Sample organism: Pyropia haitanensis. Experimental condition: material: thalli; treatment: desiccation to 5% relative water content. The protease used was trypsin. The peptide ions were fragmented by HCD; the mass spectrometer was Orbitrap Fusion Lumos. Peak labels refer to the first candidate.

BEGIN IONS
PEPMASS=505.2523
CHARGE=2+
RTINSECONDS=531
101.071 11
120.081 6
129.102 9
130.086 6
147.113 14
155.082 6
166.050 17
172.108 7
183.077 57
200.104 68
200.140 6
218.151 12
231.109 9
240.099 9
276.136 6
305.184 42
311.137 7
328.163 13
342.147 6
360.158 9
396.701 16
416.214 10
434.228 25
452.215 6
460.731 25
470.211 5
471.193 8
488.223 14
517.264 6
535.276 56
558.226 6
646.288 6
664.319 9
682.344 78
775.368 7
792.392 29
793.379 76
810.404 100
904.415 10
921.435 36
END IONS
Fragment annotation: 147.113 (y1), 218.151 (y2), 305.184 (y3), 434.228 (y4), 535.276 (y5), 682.344 (y6), 810.404 (y7), 200.104 (b2), 328.163 (b3), 129.102 (y1-H2O), 130.086 (y1-NH3), 200.140 (y2-H2O), 416.214 (y4-H2O), 517.264 (y5-H2O), 792.392 (y7-H2O), 793.379 (y7-NH3), 396.701 (y7-H2O^2+), 921.435 (y8-NH3), 460.731 (y8-H2O^2+), 183.077 (b2-NH3), 311.137 (b3-NH3), 172.108 (a2), 276.136 (int. QF), 101.071 (imm(Q)), 120.081 (imm(F))
Match: AQQFTESAK (almost certain, 99%)
Mods: none; Elemental formula: C43H68N12O16; Calculated mass: 1008.4876 Da; Precursor error: +2.4 ppm; Share of listed intensity explained: 85%; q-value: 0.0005; From protein: Uncharacterized protein (I4F81_001209, A0ACC3BL05); Position in protein: 72-80; Neutral mass: 1008.490 Da; Residues whose order the peaks leave open: A1-Q2